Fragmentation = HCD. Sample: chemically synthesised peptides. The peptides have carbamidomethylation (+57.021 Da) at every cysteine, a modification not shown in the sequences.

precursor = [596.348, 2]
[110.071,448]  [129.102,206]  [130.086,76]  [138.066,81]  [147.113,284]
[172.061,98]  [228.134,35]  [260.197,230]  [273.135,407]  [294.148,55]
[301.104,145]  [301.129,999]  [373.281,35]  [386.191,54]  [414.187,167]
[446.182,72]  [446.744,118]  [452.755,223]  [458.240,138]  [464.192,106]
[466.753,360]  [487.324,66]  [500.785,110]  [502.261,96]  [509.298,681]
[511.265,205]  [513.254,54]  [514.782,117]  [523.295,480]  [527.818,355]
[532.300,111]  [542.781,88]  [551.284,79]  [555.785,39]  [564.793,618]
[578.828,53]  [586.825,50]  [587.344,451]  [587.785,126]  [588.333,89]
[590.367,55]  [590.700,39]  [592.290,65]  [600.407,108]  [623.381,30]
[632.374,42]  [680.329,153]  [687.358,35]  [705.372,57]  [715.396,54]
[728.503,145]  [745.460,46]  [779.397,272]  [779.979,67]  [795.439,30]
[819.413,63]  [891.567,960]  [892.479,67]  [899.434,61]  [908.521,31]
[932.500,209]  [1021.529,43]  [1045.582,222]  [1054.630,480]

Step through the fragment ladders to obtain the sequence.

Converting the precursor at m/z 596.348 (2+) to neutral mass gives 1190.681 Da.

y series read C-terminus first; origin at water plus a proton (19.018):
y1 147.113: +128.095 = K
y2 260.197: +113.084 = L/I
y3 373.281: +113.084 = L/I
y4 487.324: +114.043 = N
y5 600.407: +113.083 = L/I
y6 728.503: +128.096 = K
y7 891.567: +163.064 = Y
y8 1054.630: +163.063 = Y
Delta mass, final y ion to intact peptide (MH+): 137.06 = H

From a start of one proton (1.007), the b ions read from the N-terminal end:
b2 301.129: +300.122 = a gap (could be H + Y, or N + W, in either order)
b3 464.192: +163.063 = Y
b4 592.290: +128.098 = K
b5 705.372: +113.082 = L/I
b6 819.413: +114.041 = N
b7 932.500: +113.087 = L/I
b8 1045.582: +113.082 = L/I
From the final b ion to the full peptide (MH+, water subtracted): 128.10 = K

Matched to HYYKLNIIK, 1190.681 Da calc. The masses do not tell L from I, so that choice is not read from the ladders.

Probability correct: 99%
Peak identities:
y1	147.113
y2	260.197
y3	373.281
y4	487.324
y5	600.407
y6	728.503
y7	891.567
y8	1054.630
y8^2	527.818
b2	301.129
b3	464.192
b4	592.290
b5	705.372
b6	819.413
b7	932.500
b7^2	466.753
b8	1045.582
b8^2	523.295
y1-H2O	129.102
y1-NH3	130.086
b3-H2O	446.182
b5-H2O	687.358
b7-NH3^2	458.240
b8-NH3^2	514.782
a2	273.135
parent-H2O^2	587.344
internal LN	228.134
immonium H	110.071